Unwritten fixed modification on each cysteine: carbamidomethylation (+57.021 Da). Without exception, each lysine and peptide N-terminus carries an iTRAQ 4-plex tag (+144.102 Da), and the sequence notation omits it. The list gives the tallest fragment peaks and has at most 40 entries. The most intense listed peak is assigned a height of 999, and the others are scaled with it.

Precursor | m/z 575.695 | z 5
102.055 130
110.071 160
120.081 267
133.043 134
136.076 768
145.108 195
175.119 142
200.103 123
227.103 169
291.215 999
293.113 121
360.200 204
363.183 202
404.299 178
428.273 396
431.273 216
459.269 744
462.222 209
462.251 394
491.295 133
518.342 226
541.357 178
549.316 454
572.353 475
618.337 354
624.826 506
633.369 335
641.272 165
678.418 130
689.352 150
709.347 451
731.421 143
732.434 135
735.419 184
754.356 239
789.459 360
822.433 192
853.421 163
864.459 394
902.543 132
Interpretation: TNVLYELAQYASEPSEQEHLHK (confident, 99%)
Modified residues: only the fixed ones; Chemical formula: C122[13C]6H196N32[15N]2O41; Theoretical neutral mass: 2873.4439 Da; Bond coverage: 11 of 21; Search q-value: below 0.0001; Protein match: NADPH--cytochrome P450 reductase (Por, P37040); Position in protein: 383-404; Measured neutral mass: 2873.439 Da; Residues the ladder does not order: T1-N2, L7-S12, P14-E18
Peak labels:
* 291.215 = y1
* 136.076 = Imm-Y
* 459.269 = b3
* 624.826 = y9(2+)
* 572.353 = b4
* 428.273 = y2
* 864.459 = b6
* 431.273 = a3
* 360.200 = b2
* 145.108 = whole tag
* 735.419 = b5
* 541.357 = y3
* 227.103 = internal-EP
* 110.071 = Imm-H
* 689.352 = y10(2+)
* 678.418 = y4
* 102.055 = Imm-E
* 200.103 = internal-AQ
* 293.113 = internal-YE

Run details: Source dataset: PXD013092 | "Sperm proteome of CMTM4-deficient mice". The biological source of the sample is Mus musculus. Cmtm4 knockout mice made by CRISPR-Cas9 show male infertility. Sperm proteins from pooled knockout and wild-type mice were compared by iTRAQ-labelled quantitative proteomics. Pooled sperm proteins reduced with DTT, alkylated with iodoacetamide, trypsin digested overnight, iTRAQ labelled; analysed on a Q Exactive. Conditions of this sample: material: sperm; itraq mix: Cmtm4 knockout and wild type. Proteolysis: trypsin. MS used: Q Exactive.